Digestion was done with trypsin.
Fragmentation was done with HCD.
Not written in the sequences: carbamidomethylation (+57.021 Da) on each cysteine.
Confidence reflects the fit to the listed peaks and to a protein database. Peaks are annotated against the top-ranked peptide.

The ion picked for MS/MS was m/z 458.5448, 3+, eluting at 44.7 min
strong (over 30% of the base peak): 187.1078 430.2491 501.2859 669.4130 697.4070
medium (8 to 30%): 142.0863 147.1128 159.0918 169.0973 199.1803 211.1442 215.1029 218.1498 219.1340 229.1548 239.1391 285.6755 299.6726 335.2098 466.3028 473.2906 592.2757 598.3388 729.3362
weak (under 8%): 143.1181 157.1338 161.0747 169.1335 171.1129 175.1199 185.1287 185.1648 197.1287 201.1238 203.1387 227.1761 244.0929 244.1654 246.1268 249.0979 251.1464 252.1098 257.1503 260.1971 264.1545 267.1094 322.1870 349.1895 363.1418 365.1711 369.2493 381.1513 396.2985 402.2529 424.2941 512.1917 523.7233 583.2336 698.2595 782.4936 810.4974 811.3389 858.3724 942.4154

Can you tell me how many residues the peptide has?
Residues: 12.

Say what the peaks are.
187.1078 a(2), 147.1128 y(1), 215.1029 b(2), 592.2757 y(5), 218.1498 y(2), 729.3362 y(6), 201.1238 y(2)-NH3, 858.3724 y(7), 381.1513 int. EHN, 365.1711 y(6)²⁺, 349.1895 y(3), 363.1418 int. EHN-H2O, 523.7233 y(9)²⁺, 512.1917 int. MEHN

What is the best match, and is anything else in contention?
- DVLGMEHNEMAK (0.99)